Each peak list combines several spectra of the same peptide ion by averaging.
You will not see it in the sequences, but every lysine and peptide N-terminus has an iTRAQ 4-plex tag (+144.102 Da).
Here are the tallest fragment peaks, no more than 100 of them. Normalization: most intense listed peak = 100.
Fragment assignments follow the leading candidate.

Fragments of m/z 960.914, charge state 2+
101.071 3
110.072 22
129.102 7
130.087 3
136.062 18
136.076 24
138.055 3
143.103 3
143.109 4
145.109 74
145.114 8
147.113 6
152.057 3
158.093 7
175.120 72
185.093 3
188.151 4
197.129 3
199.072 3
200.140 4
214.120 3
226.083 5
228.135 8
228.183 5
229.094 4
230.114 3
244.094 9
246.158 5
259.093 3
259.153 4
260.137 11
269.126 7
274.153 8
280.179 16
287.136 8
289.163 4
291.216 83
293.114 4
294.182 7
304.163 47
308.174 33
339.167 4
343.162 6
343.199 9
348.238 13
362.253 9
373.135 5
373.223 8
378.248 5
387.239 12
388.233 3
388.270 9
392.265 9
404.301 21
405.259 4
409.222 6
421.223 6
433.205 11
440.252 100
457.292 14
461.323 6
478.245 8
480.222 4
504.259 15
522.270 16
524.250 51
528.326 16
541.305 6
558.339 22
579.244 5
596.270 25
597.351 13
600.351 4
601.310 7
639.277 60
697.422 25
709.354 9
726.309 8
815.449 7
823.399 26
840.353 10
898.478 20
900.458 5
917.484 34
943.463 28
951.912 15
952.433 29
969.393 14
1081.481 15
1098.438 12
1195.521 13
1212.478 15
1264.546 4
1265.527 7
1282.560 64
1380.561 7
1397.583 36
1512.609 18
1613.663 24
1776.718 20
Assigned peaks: 175.120 is y1 +R, 304.163 is y2 +E, 433.205 is y3 +E, 596.270 is y4 +Y, 709.354 is y5 +I, 823.399 is y6 +N, 952.433 is y7 +E, 1081.481 is y8 +E, 1195.521 is y9 +N, 1282.560 is y10 +S, 1397.583 is y11 +D, 1512.609 is y12 +D, 1613.663 is y13 +T, 308.174 is b1 +Y, 409.222 is b2 +T, 524.250 is b3 +D, 639.277 is b4 +D, 726.309 is b5 +S, 840.353 is b6 +N, 969.393 is b7 +E, 1098.438 is b8 +E, 1212.478 is b9 +N, 158.093 is y1-NH3, 287.136 is y2-NH3, 579.244 is y4-NH3, 1264.546 is y10-H2O, 1265.527 is y10-NH3, 1380.561 is y11-NH3, 280.179 is a1, 951.912 is p-H2O 2+, 200.140 is internal NI-CO, 226.083 is internal NE-H2O, 228.135 is internal NI, 244.094 is internal NE, 259.093 is internal EE, 293.114 is internal YE, 373.135 is internal NEE, 136.076 is immonium Y, 145.109 is cleaved tag
Peptide: YTDDSNEENIYEER (prob. 99%)
Chemical formula: C77[13C]3H117N20[15N]O34
Monoisotopic mass: 1919.8143 Da
Matched intensity: 53%
Bonds covered: 13 of 13

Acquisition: Organism of origin: Plasmodium falciparum. Fragmentation = HCD.